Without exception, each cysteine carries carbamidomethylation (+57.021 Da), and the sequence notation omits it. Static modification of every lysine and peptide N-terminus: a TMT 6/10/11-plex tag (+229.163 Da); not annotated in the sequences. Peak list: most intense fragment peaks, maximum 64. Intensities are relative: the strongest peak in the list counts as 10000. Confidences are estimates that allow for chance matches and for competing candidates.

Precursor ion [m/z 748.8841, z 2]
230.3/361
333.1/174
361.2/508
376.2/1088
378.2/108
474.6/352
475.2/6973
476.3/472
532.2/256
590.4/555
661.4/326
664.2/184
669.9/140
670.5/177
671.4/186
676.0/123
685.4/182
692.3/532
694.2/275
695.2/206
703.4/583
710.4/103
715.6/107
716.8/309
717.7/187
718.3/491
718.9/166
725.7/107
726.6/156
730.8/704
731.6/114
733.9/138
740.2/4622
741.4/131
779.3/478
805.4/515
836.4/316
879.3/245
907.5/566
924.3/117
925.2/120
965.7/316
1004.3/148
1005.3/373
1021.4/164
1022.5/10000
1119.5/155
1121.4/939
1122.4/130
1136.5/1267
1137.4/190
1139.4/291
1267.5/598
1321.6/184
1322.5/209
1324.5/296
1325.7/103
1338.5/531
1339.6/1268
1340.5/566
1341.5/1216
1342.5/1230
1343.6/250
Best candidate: MNGCSGADVK [99%]
Chemical formula: C55[13C]8H107N15[15N]2O20S2
Calculated mass: 1495.7529 Da
Backbone bonds with an ion: 8 of 9
Protein's organism: Saccharomyces cerevisiae
Residues the ladder does not order: D8-V9
What each peak is: 376.2 = y1, 590.4 = y3, 661.4 = y4, 718.3 = y5, 805.4 = y6, 1022.5 = y8, 1136.5 = y9, 361.2 = b1, 532.2 = b3, 692.3 = b4, 779.3 = b5, 836.4 = b6, 907.5 = b7, 1121.4 = b9, 879.3 = a7, 475.2 = b2 or y2, 740.2 = p-H2O²⁺, 1122.4 = b9 isotope, 1137.4 = y9 isotope

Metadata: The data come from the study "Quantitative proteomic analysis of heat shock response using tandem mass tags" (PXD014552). Derived from Saccharomyces cerevisiae. Sample conditions: run type: fraction series; method: TMT 2-plex, multinotch SPS-MS3, Orbitrap Fusion; fraction: fraction 17. The fragment scans are low resolution (about ±0.5 m/z).